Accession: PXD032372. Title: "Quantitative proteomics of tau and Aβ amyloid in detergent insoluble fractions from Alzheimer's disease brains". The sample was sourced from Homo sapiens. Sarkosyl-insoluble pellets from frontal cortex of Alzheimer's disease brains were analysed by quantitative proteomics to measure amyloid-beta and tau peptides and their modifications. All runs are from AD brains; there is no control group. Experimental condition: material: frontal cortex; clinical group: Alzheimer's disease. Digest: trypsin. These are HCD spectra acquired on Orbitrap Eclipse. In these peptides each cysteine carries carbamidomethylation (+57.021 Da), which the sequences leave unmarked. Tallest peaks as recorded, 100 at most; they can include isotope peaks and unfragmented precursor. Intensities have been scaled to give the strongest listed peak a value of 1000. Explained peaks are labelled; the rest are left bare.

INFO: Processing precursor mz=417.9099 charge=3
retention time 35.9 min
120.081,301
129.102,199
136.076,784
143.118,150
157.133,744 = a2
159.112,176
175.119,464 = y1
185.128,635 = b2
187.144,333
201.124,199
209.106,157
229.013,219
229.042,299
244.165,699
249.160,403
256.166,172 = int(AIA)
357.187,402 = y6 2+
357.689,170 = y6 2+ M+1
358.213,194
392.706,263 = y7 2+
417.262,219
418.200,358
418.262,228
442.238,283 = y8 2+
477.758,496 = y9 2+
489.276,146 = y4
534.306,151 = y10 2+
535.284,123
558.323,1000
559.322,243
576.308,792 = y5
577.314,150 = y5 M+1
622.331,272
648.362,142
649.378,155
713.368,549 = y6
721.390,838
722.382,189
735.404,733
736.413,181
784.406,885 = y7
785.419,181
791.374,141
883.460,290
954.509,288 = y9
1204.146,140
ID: LAIAVAHSSQVR (0.99)
Formula: C54H94N18O16
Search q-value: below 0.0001
Source protein: Leucine-rich repeat-containing protein 73 (LRRC73, Q5JTD7)
Observed mass: 1250.708 Da
Order taken from the database: L1-A2, S9-V11